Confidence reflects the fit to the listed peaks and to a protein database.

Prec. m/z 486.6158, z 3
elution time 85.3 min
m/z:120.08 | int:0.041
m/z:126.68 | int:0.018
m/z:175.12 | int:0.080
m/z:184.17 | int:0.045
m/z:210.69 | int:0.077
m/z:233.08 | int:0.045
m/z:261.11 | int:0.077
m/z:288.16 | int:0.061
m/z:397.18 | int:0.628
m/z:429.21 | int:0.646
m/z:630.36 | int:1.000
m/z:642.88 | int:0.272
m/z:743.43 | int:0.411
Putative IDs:
* SSLINSLLGEAVVR (fairly confident, 90%)
Modified residues: none; Chemical formula: C63H112N18O21; Calculated monoisotopic mass: 1456.8249 Da; Precursor error: +0.4 ppm; Explained intensity: 46%; Bond coverage: 4 of 13; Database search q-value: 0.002; Neutral mass: 1456.826 Da; Order taken from the database: S1-L3, I4-L7, G9-V13
Peak annotations: 175.12 y1; 288.16 b3; 630.36 y6; 743.43 y7

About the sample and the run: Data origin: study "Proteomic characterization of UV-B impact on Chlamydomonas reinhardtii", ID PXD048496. Sample species: Chlamydomonas reinhardtii. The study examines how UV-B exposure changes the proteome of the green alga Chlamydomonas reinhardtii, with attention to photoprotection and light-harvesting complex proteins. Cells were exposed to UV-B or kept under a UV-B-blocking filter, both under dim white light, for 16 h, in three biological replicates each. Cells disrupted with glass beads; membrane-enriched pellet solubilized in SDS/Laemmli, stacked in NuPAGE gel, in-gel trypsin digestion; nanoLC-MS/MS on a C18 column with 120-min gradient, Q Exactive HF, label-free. Recorded for this sample: material: cells, membrane-enriched pellet; treatment: UV-B; time: 16 h; medium: High Salt Medium. Protease for the digest: trypsin. Spectra from Q Exactive HF.